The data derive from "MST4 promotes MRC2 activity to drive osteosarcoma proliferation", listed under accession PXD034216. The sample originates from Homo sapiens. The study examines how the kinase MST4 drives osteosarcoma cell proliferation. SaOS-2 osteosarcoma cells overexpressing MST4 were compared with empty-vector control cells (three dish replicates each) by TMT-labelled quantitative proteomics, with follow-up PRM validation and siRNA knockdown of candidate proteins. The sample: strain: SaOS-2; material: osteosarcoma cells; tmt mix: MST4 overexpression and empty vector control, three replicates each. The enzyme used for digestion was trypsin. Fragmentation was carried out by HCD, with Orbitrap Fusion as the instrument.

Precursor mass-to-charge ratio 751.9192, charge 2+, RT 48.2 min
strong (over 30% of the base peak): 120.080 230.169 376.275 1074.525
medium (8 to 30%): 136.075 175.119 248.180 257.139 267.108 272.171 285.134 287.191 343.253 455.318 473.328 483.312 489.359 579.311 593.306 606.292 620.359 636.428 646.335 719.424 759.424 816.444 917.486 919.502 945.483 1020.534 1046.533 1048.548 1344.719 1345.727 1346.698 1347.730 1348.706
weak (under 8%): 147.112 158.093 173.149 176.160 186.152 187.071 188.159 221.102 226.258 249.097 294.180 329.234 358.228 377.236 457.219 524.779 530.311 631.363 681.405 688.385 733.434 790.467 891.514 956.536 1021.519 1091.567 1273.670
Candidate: [TMT6plex]-GPVPTFQPFQR 90%
PTMs: a TMT 6/10/11-plex tag on the N-terminus; Molecular formula: C68[13C]4H108N17[15N]O17; Calculated mass: 1501.8244 Da; Precursor error: -0.4 ppm; Matched intensity: 24%; Protein match: Negative elongation factor E (NELFE, P18615); Taxon: Homo sapiens; Order not shown by the fragments: P2-V3, P4-T5, F6-Q7, P8-Q10
Assigned peaks:
tag ion	230.169
imm. F	120.080
y1	175.119
a3	455.318
b3	483.312
b1	287.191
b7	956.536
b5	681.405
y1-NH3	158.093